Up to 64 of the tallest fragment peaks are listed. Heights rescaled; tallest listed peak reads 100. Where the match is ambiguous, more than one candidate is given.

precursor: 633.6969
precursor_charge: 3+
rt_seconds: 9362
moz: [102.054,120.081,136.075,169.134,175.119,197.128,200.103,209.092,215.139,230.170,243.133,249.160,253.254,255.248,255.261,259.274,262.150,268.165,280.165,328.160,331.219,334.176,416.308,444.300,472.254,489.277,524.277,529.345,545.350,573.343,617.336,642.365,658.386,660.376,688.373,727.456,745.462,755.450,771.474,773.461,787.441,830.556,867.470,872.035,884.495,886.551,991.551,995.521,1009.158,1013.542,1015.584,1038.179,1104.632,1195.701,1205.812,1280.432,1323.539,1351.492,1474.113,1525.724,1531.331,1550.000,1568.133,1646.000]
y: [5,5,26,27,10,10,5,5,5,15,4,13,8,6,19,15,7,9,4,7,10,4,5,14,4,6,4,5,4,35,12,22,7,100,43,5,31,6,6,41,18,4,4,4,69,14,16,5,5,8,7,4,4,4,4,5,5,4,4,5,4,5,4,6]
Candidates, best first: {"(tmt)-TIESILEPVAQQVSR": "99%"}
PTMs: a TMT 6/10/11-plex tag on the N-terminus
Protein: Vinculin (MGAL_10B058989, A0A8B6BJ49)
Location: 8-22
Species: Mytilus galloprovincialis
Measured neutral mass: 1898.069 Da
Peak labels:
102.054	Imm-E
169.134	internal PV-CO
175.119	y_1
197.128	internal PV
200.103	internal AQ
215.139	internal IE-CO
230.170	tag ion
243.133	internal IE
262.150	y_2
268.165	internal PVA
328.160	internal AQQ
331.219	b_1
416.308	a_2
444.300	b_2
472.254	y_4-NH3
489.277	y_4
545.350	a_3
573.343	b_3
617.336	y_5
642.365	b_4-H2O
660.376	b_4
688.373	y_6
745.462	a_5
755.450	b_5-H2O
773.461	b_5
787.441	y_7
867.470	y_8-NH3
884.495	y_8
886.551	b_6
995.521	y_9-H2O
1013.542	y_9
1015.584	b_7

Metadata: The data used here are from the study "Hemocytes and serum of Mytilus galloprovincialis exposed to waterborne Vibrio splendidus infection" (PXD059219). The sample was taken from Mytilus galloprovincialis. Mediterranean mussels were challenged with waterborne Vibrio splendidus for 24 hours and hemolymph proteomes were compared with unchallenged controls. Hemocytes and serum were analysed separately, each as a TMT 10-plex of 5 control and 5 infected pools, fractionated into 8 high-pH fractions. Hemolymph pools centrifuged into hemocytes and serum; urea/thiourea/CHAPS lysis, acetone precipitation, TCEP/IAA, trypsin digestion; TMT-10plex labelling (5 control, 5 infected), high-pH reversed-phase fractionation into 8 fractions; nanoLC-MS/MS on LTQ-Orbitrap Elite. Proteolysis: trypsin. Acquisition instrument: LTQ Orbitrap Elite.